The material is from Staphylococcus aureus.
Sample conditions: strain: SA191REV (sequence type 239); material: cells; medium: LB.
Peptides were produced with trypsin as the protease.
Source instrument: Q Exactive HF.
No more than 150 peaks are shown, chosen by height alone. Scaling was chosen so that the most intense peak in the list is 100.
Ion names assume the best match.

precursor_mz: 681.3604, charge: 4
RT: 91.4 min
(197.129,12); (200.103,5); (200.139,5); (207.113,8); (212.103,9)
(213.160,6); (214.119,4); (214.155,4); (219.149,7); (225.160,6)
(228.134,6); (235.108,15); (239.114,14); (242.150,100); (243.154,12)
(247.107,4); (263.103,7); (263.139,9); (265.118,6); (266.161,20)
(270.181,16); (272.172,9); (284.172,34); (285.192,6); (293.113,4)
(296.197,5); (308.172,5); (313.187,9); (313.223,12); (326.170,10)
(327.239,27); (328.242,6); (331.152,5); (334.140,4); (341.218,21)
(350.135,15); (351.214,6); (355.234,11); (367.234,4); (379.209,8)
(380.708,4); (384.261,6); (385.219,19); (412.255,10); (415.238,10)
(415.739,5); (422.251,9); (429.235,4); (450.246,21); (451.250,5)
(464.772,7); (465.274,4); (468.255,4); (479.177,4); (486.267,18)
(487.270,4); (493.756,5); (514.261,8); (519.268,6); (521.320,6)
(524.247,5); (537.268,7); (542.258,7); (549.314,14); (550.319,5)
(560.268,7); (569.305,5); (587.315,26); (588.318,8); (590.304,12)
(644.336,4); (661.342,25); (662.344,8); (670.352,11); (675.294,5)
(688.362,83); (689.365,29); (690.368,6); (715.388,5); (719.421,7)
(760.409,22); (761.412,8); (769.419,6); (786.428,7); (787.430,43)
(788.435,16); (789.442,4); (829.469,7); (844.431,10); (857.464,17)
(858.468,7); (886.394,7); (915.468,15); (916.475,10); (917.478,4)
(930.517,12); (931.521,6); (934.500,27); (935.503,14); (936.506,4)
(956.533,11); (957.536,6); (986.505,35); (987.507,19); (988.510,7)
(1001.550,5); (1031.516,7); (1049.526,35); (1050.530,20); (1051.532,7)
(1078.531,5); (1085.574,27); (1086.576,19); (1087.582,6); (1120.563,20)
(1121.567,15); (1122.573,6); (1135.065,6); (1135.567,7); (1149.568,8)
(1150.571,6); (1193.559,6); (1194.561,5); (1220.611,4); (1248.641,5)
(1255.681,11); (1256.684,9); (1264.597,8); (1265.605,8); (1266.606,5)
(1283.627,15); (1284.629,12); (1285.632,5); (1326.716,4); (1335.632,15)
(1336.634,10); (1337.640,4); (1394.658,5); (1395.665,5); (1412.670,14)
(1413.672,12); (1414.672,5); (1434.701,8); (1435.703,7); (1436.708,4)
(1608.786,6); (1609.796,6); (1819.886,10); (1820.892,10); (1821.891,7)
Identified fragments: 197.129 int. PV, 200.103 int. AAG, 207.113 int. YA-CO, 212.103 int. PN, 213.160 int. LV, 214.155 a3, 235.108 int. YA, 239.114 int. TH, 242.150 b3, 243.154 b3 M+1, 263.103 int. DF, 265.118 int. EY-CO, 266.161 y2-H2O, 270.181 int. GLV, 284.172 y2, 293.113 int. EY, 308.172 int. GLH, 313.187 int. AAGL, 326.170 int. PVE, 327.239 a4, 328.242 a4 M+1, 334.140 int. ADF, 341.218 int. AGLV, 350.135 int. YAD, 355.234 b4, 379.209 int. AGLH, 385.219 y3, 468.255 y4-H2O, 479.177 int. EYAD, 486.267 y4, 487.270 y4 M+1, 537.268 int. PNPVE, 549.314 b12-NH3++, 560.268 int. PVEYA, 569.305 y5-H2O, 587.315 y5, 588.318 y5 M+1, 670.352 y6-H2O, 675.294 int. PVEYAD, 688.362 y6, 689.365 y6 M+1, 690.368 y6 M+2, 769.419 y7-H2O, 787.430 y7, 788.435 y7 M+1, 789.442 y7 M+2, 934.500 y8, 935.503 y8 M+1, 936.506 y8 M+2, 1031.516 y9-H2O, 1049.526 y9, 1050.530 y9 M+1, 1051.532 y9 M+2, 1120.563 y10, 1121.567 y10 M+1, 1122.573 y10 M+2, 1135.065 y21++, 1135.567 y21++ M+1, 1283.627 y11, 1284.629 y11 M+1, 1285.632 y11 M+2, 1394.658 y12-H2O, 1395.665 y12-H2O M+1, 1412.670 y12, 1413.672 y12 M+1, 1414.672 y12 M+2, 1608.786 y14, 1609.796 y14 M+1, 1819.886 y16, 1820.892 y16 M+1, 1821.891 y16 M+2
Match: IAGLVAAGLHPNPVEYADFVTTTTHK, confident, 99%
Monoisotopic mass: 2721.4126 Da
Bonds covered: 16 of 25
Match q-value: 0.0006
From protein: Serine hydroxymethyltransferase (glyA, P66803)
Protein positions: 201-226
Species: Staphylococcus aureus
Neutral mass: 2721.412 Da
Specificity: one end was not made by the enzyme
Residues the ladder does not order: I1-G3, A6-H10, P11-N12, P13-V14, H25-K26